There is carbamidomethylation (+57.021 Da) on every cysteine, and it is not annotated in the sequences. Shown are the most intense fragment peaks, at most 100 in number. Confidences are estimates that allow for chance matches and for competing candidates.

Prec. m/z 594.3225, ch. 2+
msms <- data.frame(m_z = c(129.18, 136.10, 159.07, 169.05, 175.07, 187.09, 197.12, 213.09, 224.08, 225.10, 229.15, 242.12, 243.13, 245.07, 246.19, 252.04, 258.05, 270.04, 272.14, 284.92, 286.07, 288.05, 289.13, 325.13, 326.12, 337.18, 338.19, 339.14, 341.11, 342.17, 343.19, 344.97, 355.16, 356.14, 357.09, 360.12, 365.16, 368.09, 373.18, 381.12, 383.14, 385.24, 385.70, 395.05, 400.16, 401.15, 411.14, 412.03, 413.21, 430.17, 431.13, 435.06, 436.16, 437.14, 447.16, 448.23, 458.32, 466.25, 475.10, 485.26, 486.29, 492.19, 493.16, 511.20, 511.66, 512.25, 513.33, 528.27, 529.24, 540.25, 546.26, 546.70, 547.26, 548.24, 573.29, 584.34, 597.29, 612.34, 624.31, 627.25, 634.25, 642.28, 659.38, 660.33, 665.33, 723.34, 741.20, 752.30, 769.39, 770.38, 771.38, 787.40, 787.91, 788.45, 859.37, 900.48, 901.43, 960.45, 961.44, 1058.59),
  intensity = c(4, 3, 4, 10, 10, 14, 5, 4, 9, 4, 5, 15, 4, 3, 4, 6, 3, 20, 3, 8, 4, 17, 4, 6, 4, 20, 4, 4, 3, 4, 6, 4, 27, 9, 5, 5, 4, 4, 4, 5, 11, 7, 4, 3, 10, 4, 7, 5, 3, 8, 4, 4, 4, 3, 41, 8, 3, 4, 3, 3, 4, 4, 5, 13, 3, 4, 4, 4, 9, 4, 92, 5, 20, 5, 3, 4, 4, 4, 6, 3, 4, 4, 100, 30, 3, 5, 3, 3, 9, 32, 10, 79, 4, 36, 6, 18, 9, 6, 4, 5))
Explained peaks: 159.07 a2; 169.05 b2-H2O; 175.07 y1; 187.09 b2; 246.19 y2; 270.04 b3-H2O; 288.05 b3; 342.17 y3-H2O; 360.12 y3; 373.18 a4; 383.14 b4-H2O; 430.17 y4-NH3; 447.16 y4; 448.23 y4 M+1; 511.20 b5-H2O; 528.27 y5-H2O; 529.24 b5; 546.26 y5; 624.31 b6-H2O; 659.38 y6; 660.33 y6 M+1; 723.34 b7-H2O; 769.39 y7-H2O; 770.38 y7-NH3; 771.38 y7-NH3 M+1; 787.40 y7; 900.48 y8; 901.43 y8 M+1; 1058.59 y10
ID: EGTLQIVSNAR
Confidence: almost certain
Chemical formula: C49H86N16O18; Calculated mass: 1186.6306 Da; Precursor mass error: -0.1 ppm; Matched intensity: 58%; Cleavages seen: 10 of 10; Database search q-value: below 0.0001; Protein: Anti-sigma-factor antagonist (STAS) domain protein (Tery_2311, Q112N9); Residues: 28-38; Organism: Trichodesmium erythraeum; Residues whose order the peaks leave open: none

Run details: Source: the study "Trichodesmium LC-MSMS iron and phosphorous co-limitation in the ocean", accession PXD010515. Sample species: Trichodesmium erythraeum IMS101. Protease: trypsin. The instrument in this experiment was Orbitrap Fusion. Low-resolution MS/MS; allow 0.5 m/z on fragment masses.